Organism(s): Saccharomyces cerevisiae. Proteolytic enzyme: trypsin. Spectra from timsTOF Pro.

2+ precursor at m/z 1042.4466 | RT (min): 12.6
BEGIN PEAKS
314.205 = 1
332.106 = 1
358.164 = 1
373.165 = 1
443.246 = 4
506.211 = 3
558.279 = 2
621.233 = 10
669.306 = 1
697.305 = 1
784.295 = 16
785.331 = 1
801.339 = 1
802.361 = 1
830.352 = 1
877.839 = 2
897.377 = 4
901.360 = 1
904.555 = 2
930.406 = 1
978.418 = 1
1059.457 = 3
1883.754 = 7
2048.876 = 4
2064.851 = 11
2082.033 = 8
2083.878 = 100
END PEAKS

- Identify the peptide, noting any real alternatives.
  TVIEDENEEQIYDDEDK
How sure: 0.99
Lower-ranked matches: none

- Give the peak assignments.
  314.205 is b3, 373.165 is y3-H2O, 443.246 is b4, 506.211 is y4, 558.279 is b5, 621.233 is y5, 669.306 is b6-H2O, 784.295 is y6, 897.377 is y7, 930.406 is b8, 1059.457 is b9, 1883.754 is y15, 2083.878 is prec

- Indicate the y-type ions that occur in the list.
  y4, y5, y6, y7 and y15.